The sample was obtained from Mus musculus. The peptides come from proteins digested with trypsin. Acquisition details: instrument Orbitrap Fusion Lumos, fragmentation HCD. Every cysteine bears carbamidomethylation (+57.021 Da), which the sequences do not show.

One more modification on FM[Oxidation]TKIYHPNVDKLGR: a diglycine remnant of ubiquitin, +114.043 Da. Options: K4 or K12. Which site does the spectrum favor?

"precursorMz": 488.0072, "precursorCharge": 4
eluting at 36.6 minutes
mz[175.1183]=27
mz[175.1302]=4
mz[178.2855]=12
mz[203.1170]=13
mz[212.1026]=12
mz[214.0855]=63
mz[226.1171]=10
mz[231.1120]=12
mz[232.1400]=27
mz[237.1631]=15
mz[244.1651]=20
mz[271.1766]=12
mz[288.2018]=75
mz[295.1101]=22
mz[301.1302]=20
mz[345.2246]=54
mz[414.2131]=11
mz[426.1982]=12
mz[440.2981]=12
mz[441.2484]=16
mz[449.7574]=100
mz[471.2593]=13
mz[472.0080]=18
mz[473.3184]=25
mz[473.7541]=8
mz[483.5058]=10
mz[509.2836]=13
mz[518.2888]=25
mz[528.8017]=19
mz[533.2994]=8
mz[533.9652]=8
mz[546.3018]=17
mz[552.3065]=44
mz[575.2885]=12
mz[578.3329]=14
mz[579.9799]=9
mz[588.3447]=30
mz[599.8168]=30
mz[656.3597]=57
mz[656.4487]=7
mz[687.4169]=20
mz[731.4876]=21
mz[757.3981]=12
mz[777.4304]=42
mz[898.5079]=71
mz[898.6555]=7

The assignment to K4 agrees with y8++ at 449.7574, y11++ at 656.3597 and y8+ at 898.5079, while the assignment to K12 does not. The modification is on K4: FM[Oxidation]TK[GG]IYHPNVDKLGR.

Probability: 99%
Assignments: 175.12 y1+ | 232.14 y2+ | 345.22 y3+ | 473.32 y4+ | 237.16 y4++ | 588.34 y5+ | 687.42 y6+ | 898.51 y8+ | 449.76 y8++ | 518.29 y9++ | 599.82 y10++ | 656.36 y11++ | 777.43 y12++ | 552.31 y13+++ | 295.11 b2+ | 441.25 y8-NH3++ | 509.28 y9-H2O++ | 231.11 b2-CH4SO+ | 472.01 precursor-CH4SO++++ | 483.51 precursor-H2O++++ | 212.10 int(PN) | 301.13 int(YH) | 414.21 int(IYH) | 426.20 int(PNVD)